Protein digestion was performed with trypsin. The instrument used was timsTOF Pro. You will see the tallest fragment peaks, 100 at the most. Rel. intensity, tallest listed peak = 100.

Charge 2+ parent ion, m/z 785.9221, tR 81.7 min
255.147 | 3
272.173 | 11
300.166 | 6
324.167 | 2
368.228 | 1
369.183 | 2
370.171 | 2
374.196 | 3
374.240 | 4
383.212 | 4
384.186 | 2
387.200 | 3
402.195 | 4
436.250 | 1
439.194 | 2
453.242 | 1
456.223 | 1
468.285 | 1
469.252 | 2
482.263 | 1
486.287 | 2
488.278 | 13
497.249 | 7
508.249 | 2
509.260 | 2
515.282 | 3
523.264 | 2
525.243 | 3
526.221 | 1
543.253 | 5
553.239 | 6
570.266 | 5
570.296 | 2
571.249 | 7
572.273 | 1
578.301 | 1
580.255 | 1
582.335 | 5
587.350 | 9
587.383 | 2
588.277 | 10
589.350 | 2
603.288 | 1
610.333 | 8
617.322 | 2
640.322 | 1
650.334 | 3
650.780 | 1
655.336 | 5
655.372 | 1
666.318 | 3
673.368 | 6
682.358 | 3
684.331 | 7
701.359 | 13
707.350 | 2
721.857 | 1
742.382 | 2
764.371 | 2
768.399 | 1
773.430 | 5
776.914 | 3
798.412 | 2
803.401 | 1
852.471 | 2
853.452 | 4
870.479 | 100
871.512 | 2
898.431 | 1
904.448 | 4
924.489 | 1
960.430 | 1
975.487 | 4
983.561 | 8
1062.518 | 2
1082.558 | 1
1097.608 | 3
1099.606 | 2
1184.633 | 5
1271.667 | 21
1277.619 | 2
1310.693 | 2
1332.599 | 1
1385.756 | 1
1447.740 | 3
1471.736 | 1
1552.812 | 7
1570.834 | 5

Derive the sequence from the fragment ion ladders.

The neutral mass of the precursor (m/z 785.9221, 2+) is 1569.830 Da.

Stepping through the y ions from the C-terminus, beginning from water plus a proton (19.018):
y? 374.240: +355.222 = a gap that this step does not resolve
y? 488.278: +114.038 = N
y? 587.350: +99.072 = V
y? 773.430: +186.080 = W
y? 870.479: +97.049 = P
y? 983.561: +113.082 = L/I
y? 1097.608: +114.047 = N
y? 1184.633: +87.025 = S
y? 1271.667: +87.034 = S
End of the y ladder to MH+: 299.17 = a gap (could be L/I + W, in either order)

The b ions, taken from the N-terminus, build up from a proton (1.007):
b2 300.166: +299.159 = a gap (could be L/I + W, in either order)
b3 387.200: +87.034 = S
b5 588.277: +201.077 = a gap (could be N + S, in either order)
b6 701.359: +113.082 = L/I
b7 798.412: +97.053 = P
b? 1310.693: +512.281 = a gap that this step does not resolve
The gap from the last b ion to the whole peptide (MH+, less water) is 242.13, which corresponds to a gap (could be E + L/I, or K + N, in either order)

b 1310.693 plus y 374.240 differs from the neutral mass plus two protons by 113.09 = L/I

What the steps support is <299.159>SSNLPWVNL<242.13>; they leave the rest open. Any L could be I.

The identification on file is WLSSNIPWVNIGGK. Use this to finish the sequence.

Gap 299.159 -> WL (299.163)
Gap 242.13 -> GGK (242.138)
Whole peptide: calculated 1569.830 Da, measured 1569.830.

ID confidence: 99%
What each peak is: y4 (374.240), y5 +N (488.278), y6 +V (587.350), y7 +W (773.430), y8 +P (870.479), y9 +I (983.561), y10 +N (1097.608), y11 +S (1184.633), y12 +S (1271.667), b2 +WL (300.166), b3 +S (387.200), b5 +SN (588.277), b6 +I (701.359), b7 +P (798.412), b11 (1310.693), y8-NH3 (853.452), b4-H2O (456.223), b5-H2O (570.266), b5-NH3 (571.249), b6-NH3 (684.331), a2 (272.173), a6 (673.368), precursor-H2O++ (776.914), precursor (1570.834), internal LSSN (402.195), internal PWVN (497.249), internal PWVNI (610.333)